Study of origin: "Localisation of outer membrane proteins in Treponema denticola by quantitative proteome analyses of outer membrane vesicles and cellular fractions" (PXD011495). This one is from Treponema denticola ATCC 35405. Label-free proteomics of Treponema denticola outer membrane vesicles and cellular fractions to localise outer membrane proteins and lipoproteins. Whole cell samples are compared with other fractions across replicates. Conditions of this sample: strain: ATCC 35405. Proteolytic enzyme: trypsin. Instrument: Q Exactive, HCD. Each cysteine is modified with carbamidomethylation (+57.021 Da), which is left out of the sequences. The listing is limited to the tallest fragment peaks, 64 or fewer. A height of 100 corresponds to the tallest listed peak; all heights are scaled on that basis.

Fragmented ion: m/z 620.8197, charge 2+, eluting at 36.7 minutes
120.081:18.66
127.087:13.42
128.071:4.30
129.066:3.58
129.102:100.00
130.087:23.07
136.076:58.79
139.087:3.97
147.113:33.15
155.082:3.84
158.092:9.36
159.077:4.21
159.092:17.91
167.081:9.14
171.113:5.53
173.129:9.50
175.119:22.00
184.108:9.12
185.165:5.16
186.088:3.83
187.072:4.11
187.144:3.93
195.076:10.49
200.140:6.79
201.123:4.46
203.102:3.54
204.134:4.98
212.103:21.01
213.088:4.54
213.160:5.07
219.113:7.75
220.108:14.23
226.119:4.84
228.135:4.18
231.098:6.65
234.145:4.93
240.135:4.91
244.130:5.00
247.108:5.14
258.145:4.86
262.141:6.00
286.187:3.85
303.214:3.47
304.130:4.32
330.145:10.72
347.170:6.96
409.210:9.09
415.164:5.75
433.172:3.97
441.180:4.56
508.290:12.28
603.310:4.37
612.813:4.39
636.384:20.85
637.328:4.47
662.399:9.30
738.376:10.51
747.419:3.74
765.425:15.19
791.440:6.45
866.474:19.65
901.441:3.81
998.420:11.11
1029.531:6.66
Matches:
* [+26.0157]-QGYTEGYLRK	fairly confident, 90%
Modifications: an acetaldehyde adduct on the N-terminus | Calculated mass: 1239.6248 Da | Precursor mass error: +0.0 ppm | Matched intensity: 52% | Cleavages seen: 7 of 9 | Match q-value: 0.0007 | Precursor neutral mass: 1239.625 Da
Assigned peaks: 147.113 (y1); 303.214 (y2); 636.384 (y5); 765.425 (y6); 866.474 (y7); 1029.531 (y8); 155.082 (b1); 212.103 (b2); 129.102 (y1-H2O); 130.087 (y1-NH3); 286.187 (y2-NH3); 747.419 (y6-H2O); 195.076 (b2-NH3); 127.087 (a1); 184.108 (a2); 347.170 (a3); 136.076 (Y immonium)